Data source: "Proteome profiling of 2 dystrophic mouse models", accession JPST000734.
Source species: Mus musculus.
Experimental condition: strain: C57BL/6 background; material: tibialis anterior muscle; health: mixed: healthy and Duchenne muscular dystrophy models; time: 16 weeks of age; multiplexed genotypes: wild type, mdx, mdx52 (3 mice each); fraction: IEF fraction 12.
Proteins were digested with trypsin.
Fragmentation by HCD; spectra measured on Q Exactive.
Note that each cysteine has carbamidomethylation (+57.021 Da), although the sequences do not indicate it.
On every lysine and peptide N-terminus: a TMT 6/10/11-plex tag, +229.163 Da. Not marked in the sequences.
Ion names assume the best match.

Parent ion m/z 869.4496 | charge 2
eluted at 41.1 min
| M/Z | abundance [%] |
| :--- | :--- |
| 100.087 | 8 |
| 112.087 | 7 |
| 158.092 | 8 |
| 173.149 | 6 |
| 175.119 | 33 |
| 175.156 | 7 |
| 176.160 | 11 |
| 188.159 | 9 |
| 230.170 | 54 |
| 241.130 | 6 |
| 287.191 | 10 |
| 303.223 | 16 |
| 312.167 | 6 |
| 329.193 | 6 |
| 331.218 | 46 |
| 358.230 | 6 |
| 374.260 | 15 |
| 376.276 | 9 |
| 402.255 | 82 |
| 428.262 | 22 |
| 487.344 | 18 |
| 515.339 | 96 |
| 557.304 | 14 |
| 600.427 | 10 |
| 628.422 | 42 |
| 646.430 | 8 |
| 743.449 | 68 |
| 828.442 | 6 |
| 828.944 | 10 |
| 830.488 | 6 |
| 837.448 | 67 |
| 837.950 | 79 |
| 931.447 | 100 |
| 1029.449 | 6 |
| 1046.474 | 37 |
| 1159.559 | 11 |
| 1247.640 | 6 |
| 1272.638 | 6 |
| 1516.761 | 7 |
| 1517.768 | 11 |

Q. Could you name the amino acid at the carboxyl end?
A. Arginine (R)

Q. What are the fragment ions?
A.
175.119,y1
331.218,b1
402.255,b2
515.339,b3
628.422,b4
743.449,b5
830.488,b6
158.092,y1-NH3
329.193,y3-CH4SO
428.262,y4-CH4SO
557.304,y5-CH4SO
931.447,y9-CH4SO
1046.474,y10-CH4SO
1159.559,y11-CH4SO
1272.638,y12-CH4SO
303.223,a1
374.260,a2
487.344,a3
600.427,a4
837.448,precursor-CH4SO^2
112.087,imm. R-NH3
230.170,cleaved tag
837.950,precursor-CH4SO^2 iso1

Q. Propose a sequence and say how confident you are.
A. TALIN(+0.98)STGEEVAM(+15.99)R (near certain)

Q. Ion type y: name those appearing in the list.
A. y1.

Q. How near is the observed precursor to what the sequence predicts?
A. m/z calculated: 869.4482. Resulting error: +1.7 ppm.

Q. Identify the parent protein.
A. Prelamin-A/C (Lmna, P48678), residues 528 to 541.